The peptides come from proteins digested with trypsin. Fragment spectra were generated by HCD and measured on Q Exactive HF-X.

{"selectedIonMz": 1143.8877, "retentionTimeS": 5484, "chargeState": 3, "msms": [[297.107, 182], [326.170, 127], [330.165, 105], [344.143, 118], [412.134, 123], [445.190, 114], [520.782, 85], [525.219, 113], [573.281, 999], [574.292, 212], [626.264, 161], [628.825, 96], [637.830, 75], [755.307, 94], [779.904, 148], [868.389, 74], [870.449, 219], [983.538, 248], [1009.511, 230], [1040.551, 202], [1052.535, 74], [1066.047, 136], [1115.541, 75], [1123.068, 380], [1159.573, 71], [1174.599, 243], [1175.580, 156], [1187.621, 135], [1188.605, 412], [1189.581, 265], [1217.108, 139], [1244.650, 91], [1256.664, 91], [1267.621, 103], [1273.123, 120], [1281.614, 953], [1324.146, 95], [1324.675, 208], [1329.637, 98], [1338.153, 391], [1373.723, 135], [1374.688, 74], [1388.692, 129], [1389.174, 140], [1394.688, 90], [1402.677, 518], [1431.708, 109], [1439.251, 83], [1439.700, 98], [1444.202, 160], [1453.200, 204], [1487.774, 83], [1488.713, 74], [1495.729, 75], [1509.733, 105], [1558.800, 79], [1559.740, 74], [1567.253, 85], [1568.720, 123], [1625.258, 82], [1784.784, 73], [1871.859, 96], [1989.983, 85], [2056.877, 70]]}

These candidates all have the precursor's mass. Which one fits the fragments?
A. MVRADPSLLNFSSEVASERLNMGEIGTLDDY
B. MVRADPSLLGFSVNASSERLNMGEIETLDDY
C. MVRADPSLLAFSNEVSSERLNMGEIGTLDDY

Option: B; peptide: MVRADPSLLGFSVNASSERLNMGEIETLDDY.

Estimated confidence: highly likely
Peak annotations: 297.107 (y2), 330.165 (int. TLD), 344.143 (int. LDD), 412.134 (y3), 445.190 (int. TLDD), 520.782 (b10++), 525.219 (y4), 573.281 (b5), 626.264 (y5), 628.825 (b12-H2O++), 637.830 (b12++), 755.307 (y6), 779.904 (b15++), 868.389 (y7), 870.449 (b8), 983.538 (b9), 1009.511 (b19++), 1040.551 (b10), 1066.047 (b20++), 1123.068 (b21++), 1187.621 (b11), 1188.605 (b22++), 1217.108 (b23++), 1273.123 (b24-NH3++), 1281.614 (b24++), 1329.637 (b25-NH3++), 1338.153 (b25++), 1373.723 (b13), 1402.677 (b26++), 1444.202 (b27-H2O++), 1453.200 (b27++), 1487.774 (b14), 1509.733 (b28++), 1558.800 (b15), 1567.253 (b29++), 1568.720 (y13), 1784.784 (y15), 2056.877 (y18)